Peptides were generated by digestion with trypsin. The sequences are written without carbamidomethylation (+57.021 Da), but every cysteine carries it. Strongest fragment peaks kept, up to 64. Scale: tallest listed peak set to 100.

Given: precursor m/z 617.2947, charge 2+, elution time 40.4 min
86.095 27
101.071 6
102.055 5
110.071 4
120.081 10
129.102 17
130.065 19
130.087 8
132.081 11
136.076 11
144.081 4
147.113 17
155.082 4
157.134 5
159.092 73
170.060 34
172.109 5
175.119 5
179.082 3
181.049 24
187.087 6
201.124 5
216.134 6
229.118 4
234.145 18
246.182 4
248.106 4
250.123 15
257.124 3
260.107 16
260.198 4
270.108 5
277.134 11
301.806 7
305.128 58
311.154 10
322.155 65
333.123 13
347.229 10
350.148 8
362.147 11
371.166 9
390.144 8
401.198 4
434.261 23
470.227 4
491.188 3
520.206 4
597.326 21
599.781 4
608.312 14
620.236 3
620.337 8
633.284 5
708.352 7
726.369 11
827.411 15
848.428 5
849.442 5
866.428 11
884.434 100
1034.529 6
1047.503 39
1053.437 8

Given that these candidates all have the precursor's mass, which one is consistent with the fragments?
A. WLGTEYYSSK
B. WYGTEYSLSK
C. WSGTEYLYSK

B - WYGTEYSLSK. In terms of matched b and y ions, the counts are 3 for A, 10 for B and 3 for C.

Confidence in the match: firm, 99%
Ions assigned: 86.095 imm L/I; 102.055 imm E; 129.102 y1-H2O; 130.087 y1-NH3; 136.076 imm Y; 147.113 y1; 159.092 imm W; 201.124 int(SL); 216.134 y2-H2O; 234.145 y2; 322.155 a2; 347.229 y3; 350.148 b2; 434.261 y4; 597.326 y5; 708.352 y6-H2O; 726.369 y6; 827.411 y7; 866.428 y8-H2O; 884.434 y8; 1047.503 y9